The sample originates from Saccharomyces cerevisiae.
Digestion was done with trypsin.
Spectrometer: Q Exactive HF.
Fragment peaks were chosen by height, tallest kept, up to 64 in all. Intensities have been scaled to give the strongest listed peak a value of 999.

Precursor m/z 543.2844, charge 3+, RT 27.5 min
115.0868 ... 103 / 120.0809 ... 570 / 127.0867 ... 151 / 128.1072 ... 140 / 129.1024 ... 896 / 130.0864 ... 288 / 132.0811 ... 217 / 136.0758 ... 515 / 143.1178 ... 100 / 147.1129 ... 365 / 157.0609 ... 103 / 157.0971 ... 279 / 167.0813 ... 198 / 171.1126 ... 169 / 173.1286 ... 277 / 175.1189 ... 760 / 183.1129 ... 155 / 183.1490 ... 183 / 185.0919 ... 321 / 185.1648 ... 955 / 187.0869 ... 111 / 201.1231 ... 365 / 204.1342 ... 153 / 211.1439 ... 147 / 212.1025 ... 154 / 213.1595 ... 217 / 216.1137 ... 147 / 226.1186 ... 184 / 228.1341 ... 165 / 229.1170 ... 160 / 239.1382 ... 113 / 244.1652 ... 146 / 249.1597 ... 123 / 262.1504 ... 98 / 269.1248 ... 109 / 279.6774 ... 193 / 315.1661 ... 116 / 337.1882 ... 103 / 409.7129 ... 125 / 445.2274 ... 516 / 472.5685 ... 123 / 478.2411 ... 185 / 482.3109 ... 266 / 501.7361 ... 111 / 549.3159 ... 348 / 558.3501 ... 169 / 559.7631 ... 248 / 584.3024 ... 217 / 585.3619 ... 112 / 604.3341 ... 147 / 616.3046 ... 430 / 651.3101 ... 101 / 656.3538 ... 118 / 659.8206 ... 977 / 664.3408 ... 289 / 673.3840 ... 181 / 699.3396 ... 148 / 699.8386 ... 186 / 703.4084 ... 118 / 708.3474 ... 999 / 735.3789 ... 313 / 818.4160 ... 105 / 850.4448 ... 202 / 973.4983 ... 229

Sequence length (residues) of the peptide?
Peptide length = 14 residues.

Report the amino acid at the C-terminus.
Residue: arginine (R).

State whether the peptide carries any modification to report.
No, there is none to report.

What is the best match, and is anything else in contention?
VIPSLNDSEDINRR, almost certain, 99%

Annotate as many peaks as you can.
- y1, 175.1189
- y4, 558.3501
- y4^2, 279.6774
- y5^2, 337.1882
- y7^2, 445.2274
- y9^2, 559.7631
- y10^2, 616.3046
- y11^2, 659.8206
- y12^2, 708.3474
- y12^3, 472.5685
- b2, 213.1595
- y5-17, 656.3538
- y11-17^2, 651.3101
- y12-18^2, 699.3396
- y12-17^2, 699.8386
- a2, 185.1648
- int. SLN, 315.1661